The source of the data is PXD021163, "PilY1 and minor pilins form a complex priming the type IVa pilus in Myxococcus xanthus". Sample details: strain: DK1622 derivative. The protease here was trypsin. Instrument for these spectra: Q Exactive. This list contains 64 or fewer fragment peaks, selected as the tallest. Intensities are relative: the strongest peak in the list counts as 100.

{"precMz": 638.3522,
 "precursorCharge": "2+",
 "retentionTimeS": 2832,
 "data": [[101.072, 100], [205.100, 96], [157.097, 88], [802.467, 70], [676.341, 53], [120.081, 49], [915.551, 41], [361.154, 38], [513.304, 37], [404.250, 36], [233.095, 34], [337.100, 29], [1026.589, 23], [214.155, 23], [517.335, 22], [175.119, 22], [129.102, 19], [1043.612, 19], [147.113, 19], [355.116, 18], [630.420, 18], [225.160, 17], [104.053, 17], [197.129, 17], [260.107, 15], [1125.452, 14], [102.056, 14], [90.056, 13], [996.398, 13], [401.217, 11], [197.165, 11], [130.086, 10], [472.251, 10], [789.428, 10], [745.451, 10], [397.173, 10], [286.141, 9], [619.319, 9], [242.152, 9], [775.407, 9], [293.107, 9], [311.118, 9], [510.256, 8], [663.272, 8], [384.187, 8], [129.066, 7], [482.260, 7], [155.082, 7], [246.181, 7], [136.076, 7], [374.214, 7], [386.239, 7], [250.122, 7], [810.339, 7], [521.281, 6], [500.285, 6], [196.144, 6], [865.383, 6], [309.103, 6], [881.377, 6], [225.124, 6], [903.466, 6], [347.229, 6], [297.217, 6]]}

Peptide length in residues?
The peptide is 12 residues long.

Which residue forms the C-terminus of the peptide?
Residue: lysine (K).

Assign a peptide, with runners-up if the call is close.
- TMQIGDIIGTVK	near certain

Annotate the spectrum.
101.072 [Q immonium] | 104.053 [M immonium] | 129.102 [y1-H2O] | 130.086 [y1-NH3] | 147.113 [y1] | 205.100 [a2] | 214.155 [int(QI-CO)] | 233.095 [b2] | 242.152 [int(QI)] | 246.181 [y2] | 260.107 [int(MQ)] | 286.141 [int(IGD)] | 347.229 [y3] | 361.154 [b3] | 386.239 [y4-H2O] | 404.250 [y4] | 513.304 [y10-H2O 2+] | 517.335 [y5] | 630.420 [y6] | 745.451 [y7] | 802.467 [y8] | 915.551 [y9] | 1026.589 [y10-NH3] | 1043.612 [y10]

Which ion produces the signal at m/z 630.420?
At m/z 630.420: y6, corresponding to the last 6 residues (IIGTVK), charge 1+.